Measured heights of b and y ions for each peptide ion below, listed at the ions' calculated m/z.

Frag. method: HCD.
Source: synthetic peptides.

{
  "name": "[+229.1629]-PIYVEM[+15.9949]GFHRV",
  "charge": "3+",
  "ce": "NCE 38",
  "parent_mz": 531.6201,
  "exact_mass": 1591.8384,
  "data": [[118.09,10,"y1"],[206.13,50,"y3^2+"],[274.19,90,"y2"],[279.66,20,"y4^2+"],[308.17,30,"y5^2+"],[327.22,10,"b1"],[381.69,60,"y6^2+"],[411.25,220,"y3"],[440.31,709,"b2"],[446.21,20,"y7^2+"],[495.74,10,"y8^2+"],[558.31,100,"y4"],[603.37,999,"b3"],[615.34,360,"y5"],[702.44,320,"b4"],[762.37,90,"y6"],[831.48,190,"b5"],[891.41,90,"y7"],[990.48,10,"y8"],[1035.54,10,"b7"]]
}

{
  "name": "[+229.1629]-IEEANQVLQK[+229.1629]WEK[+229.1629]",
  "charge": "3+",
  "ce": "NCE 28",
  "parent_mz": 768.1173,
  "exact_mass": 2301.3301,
  "data": [[343.25,749,"b1"],[376.28,999,"y1"],[472.30,500,"b2"],[505.32,500,"y2"],[524.83,250,"y4^2+"],[588.86,500,"y5^2+"],[601.34,749,"b3"],[645.40,500,"y6^2+"],[672.38,500,"b4"],[691.40,999,"y3"],[786.42,500,"b5"],[806.48,749,"b10^2+"],[851.51,500,"y10^2+"],[914.48,999,"b6"],[916.03,500,"y11^2+"],[964.04,500,"b12^2+"],[980.55,749,"y12^2+"],[1013.55,749,"b7"],[1048.66,500,"y4"],[1126.63,500,"b8"],[1176.71,500,"y5"],[1254.69,250,"b9"],[1289.80,500,"y6"]]
}

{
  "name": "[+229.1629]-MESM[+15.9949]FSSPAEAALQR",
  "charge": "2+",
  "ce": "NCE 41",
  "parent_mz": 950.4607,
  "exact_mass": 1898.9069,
  "data": [[175.12,999,"y1"],[303.18,190,"y2"],[361.21,879,"b1"],[416.26,180,"y3"],[487.30,180,"y4"],[490.25,869,"b2"],[558.34,789,"y5"],[577.29,639,"b3"],[687.38,70,"y6"],[724.32,130,"b4"],[758.42,60,"y7"],[855.47,779,"y8"],[871.39,70,"b5"],[942.50,330,"y9"],[958.42,80,"b6"],[1029.53,240,"y10"],[1045.45,100,"b7"],[1176.60,260,"y11"]]
}

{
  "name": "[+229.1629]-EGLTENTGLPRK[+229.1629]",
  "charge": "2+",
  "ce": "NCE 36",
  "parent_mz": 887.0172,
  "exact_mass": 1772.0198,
  "data": [[359.21,799,"b1"],[376.28,999,"y1"],[416.23,400,"b2"],[507.82,200,"y7^2+"],[529.32,599,"b3"],[629.43,599,"y3"],[630.37,200,"b4"],[699.38,400,"b11^2+"],[707.91,599,"y11^2+"],[759.41,400,"b5"],[799.54,400,"y5"],[873.45,200,"b6"],[900.58,200,"y6"],[974.50,200,"b7"],[1014.63,599,"y7"],[1031.52,400,"b8"],[1143.67,400,"y8"],[1144.60,599,"b9"],[1244.72,599,"y9"],[1397.76,200,"b11"],[1414.82,599,"y11"]]
}

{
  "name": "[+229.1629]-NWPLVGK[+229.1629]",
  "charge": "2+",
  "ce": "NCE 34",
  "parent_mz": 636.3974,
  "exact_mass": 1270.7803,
  "data": [[344.21,989,"b1"],[371.75,10,"y5^2+"],[376.28,150,"y1"],[433.30,509,"y2"],[464.79,10,"y6^2+"],[530.29,500,"b2"],[532.37,310,"y3"],[627.35,40,"b3"],[645.45,140,"y4"],[740.43,170,"b4"],[742.50,999,"y5"],[839.50,130,"b5"],[896.52,30,"b6"],[928.58,170,"y6"]]
}

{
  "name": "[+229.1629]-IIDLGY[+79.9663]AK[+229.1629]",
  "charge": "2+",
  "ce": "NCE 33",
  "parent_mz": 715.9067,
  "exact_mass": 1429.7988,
  "data": [[343.25,739,"b1"],[376.28,230,"y1"],[430.73,10,"y5^2+"],[447.31,130,"y2"],[456.34,370,"b2"],[571.37,999,"b3"],[684.45,220,"b4"],[690.34,80,"y3"],[741.47,90,"b5"],[747.36,350,"y4"],[860.45,519,"y5"],[975.47,230,"y6"],[984.50,60,"b6"],[1055.54,50,"b7"],[1088.56,280,"y7"]]
}

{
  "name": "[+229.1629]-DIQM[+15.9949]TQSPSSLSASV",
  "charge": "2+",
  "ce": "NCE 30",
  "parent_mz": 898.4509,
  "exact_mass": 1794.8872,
  "data": [[118.09,20,"y1"],[205.12,200,"y2"],[276.16,30,"y3"],[363.19,40,"y4"],[458.28,100,"b2"],[476.27,20,"y5"],[563.30,10,"y6"],[586.34,190,"b3"],[733.38,220,"b4"],[747.39,140,"y8"],[834.42,240,"b5"],[962.48,629,"y10"],[1049.51,999,"b7"],[1233.60,70,"b9"],[1320.63,70,"b10"],[1433.71,50,"b11"],[1520.75,20,"b12"]]
}

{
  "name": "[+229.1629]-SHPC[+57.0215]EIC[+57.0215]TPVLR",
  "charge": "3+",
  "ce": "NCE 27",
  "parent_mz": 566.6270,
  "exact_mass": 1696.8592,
  "data": [[175.12,60,"y1"],[227.63,20,"b2^2+"],[242.67,20,"y4^2+"],[288.20,20,"y2"],[317.20,70,"b1"],[356.18,120,"b4^2+"],[373.20,20,"y6^2+"],[420.70,370,"b5^2+"],[429.75,10,"y7^2+"],[454.26,999,"b2"],[477.24,150,"b6^2+"],[484.32,190,"y4"],[557.25,50,"b7^2+"],[574.28,20,"y9^2+"],[585.37,130,"y5"],[607.78,30,"b8^2+"],[622.81,529,"y10^2+"],[745.40,290,"y6"],[840.39,30,"b5"],[858.49,100,"y7"],[953.47,20,"b6"],[987.53,100,"y8"],[1147.56,20,"y9"]]
}

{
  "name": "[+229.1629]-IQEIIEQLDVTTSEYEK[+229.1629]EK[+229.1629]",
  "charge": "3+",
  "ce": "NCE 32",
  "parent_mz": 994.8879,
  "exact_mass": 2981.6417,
  "data": [[343.25,512,"b1"],[376.28,463,"y1"],[431.79,268,"y3^2+"],[471.31,317,"b2"],[496.31,73,"y4^2+"],[505.32,219,"y2"],[577.84,341,"y5^2+"],[600.36,779,"b3"],[642.37,97,"y6^2+"],[685.88,195,"y7^2+"],[713.44,999,"b4"],[736.41,219,"y8^2+"],[786.93,292,"y9^2+"],[826.52,901,"b5"],[836.46,536,"y10^2+"],[862.58,219,"y3"],[893.98,195,"y11^2+"],[950.52,171,"y12^2+"],[955.57,634,"b6"],[991.62,219,"y4"],[1014.55,171,"y13^2+"],[1079.07,219,"y14^2+"],[1083.62,414,"b7"],[1135.61,195,"y15^2+"],[1154.68,268,"y5"],[1192.15,122,"y16^2+"],[1196.71,171,"b8"],[1239.67,73,"b17^2+"],[1256.68,73,"y17^2+"],[1283.72,146,"y6"],[1304.19,122,"b18^2+"],[1311.74,487,"b9"],[1320.70,122,"y18^2+"],[1370.76,268,"y7"],[1410.80,146,"b10"],[1471.80,219,"y8"],[1511.85,49,"b11"],[1572.85,292,"y9"],[1671.92,97,"y10"],[1786.95,97,"y11"],[1900.03,49,"y12"]]
}

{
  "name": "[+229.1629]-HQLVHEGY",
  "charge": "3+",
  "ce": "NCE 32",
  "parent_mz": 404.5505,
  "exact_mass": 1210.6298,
  "data": [[182.08,519,"y1"],[184.12,210,"b1^2+"],[239.10,200,"y2"],[248.15,300,"b2^2+"],[304.69,280,"b3^2+"],[354.22,100,"b4^2+"],[367.23,749,"b1"],[422.75,260,"b5^2+"],[487.27,50,"b6^2+"],[495.29,480,"b2"],[505.20,230,"y4"],[515.79,90,"b7^2+"],[604.27,110,"y5"],[608.37,619,"b3"],[707.44,999,"b4"],[717.36,50,"y6"]]
}

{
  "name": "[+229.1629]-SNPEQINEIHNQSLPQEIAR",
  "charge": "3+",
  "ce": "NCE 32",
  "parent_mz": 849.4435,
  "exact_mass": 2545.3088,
  "data": [[175.12,210,"y1"],[246.16,136,"y2"],[317.20,74,"b1"],[359.24,173,"y3"],[431.25,382,"b2"],[488.28,49,"y4"],[528.30,12,"b3"],[616.34,49,"y5"],[646.84,679,"y11^2+"],[657.34,284,"b4"],[696.36,555,"b10^2+"],[703.38,173,"y12^2+"],[713.39,999,"y6"],[753.38,382,"b11^2+"],[767.90,37,"y13^2+"],[785.40,530,"b5"],[817.41,345,"b12^2+"],[824.92,62,"y14^2+"],[826.48,197,"y7"],[860.93,173,"b13^2+"],[881.47,37,"y15^2+"],[898.48,308,"b6"],[913.51,444,"y8"],[917.47,160,"b14^2+"],[1012.53,123,"b7"],[1030.02,12,"b16^2+"],[1041.57,333,"y9"],[1058.54,49,"y18^2+"],[1094.55,37,"b17^2+"],[1115.56,25,"y19^2+"],[1141.57,456,"b8"],[1151.09,12,"b18^2+"],[1155.61,579,"y10"],[1186.61,37,"b19^2+"],[1254.65,345,"b9"],[1292.67,284,"y11"],[1391.71,12,"b10"],[1405.75,37,"y12"],[1648.84,12,"y14"]]
}

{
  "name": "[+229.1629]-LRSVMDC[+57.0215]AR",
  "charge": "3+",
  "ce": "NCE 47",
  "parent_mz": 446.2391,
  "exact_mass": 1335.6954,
  "data": [[175.12,999,"y1"],[246.16,200,"y2"],[250.18,330,"b2^2+"],[293.70,180,"b3^2+"],[343.25,340,"b1"],[406.19,949,"y3"],[408.75,100,"b5^2+"],[466.27,689,"b6^2+"],[521.21,360,"y4"],[652.25,310,"y5"],[685.46,30,"b4"],[751.32,80,"y6"],[816.50,30,"b5"],[838.35,160,"y7"],[931.52,30,"b6"]]
}

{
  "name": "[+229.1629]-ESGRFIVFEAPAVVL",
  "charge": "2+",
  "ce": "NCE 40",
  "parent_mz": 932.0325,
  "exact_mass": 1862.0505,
  "data": [[132.10,20,"y1"],[231.17,90,"y2"],[359.21,80,"b1"],[498.33,10,"y5"],[503.27,20,"b3"],[509.80,150,"b7^2+"],[583.33,230,"b8^2+"],[647.85,999,"b9^2+"],[659.37,60,"b4"],[683.37,629,"b10^2+"],[731.90,440,"b11^2+"],[767.42,350,"b12^2+"],[806.44,20,"b5"],[816.95,30,"b13^2+"],[919.52,30,"b6"],[1018.59,40,"b7"],[1165.66,50,"b8"],[1294.70,230,"b9"],[1365.74,100,"b10"],[1533.83,30,"b12"]]
}